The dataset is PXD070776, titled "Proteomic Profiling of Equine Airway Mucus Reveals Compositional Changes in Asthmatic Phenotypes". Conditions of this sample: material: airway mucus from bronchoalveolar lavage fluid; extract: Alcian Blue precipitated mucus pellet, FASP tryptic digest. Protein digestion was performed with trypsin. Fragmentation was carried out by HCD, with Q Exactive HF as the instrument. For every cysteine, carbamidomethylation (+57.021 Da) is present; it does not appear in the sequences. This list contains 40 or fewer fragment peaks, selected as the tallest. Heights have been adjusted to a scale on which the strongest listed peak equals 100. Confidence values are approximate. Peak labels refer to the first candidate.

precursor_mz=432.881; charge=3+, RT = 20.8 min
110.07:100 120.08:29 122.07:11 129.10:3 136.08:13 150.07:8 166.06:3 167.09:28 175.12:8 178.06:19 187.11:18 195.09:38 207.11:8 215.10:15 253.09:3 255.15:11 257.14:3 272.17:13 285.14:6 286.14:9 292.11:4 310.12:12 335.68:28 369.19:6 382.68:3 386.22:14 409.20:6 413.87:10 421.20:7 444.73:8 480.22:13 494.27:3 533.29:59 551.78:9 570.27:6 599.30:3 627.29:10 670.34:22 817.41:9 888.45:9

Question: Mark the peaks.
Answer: y1 175.12, y2 272.17, y3 386.22, y4 533.29, y5 670.34, y5^2 335.68, y6 817.41, y7 888.45, y7^2 444.73, y8^2 494.27, y9^2 551.78, y10^3 413.87, b2 195.09, b3 310.12, b5 480.22, b6 627.29, b7^2 382.68, y2-NH3 255.15, y3-NH3 369.19, b3-H2O 292.11, a2 167.09, a6 599.30, internal DV-CO 187.11, internal DV 215.10, internal HD 253.09, internal FH-CO 257.14, internal FH 285.14, internal DVA 286.14, imm. H 110.07, imm. F 120.08

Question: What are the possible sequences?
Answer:
* GHDVAFHFNPR | very strong, 99%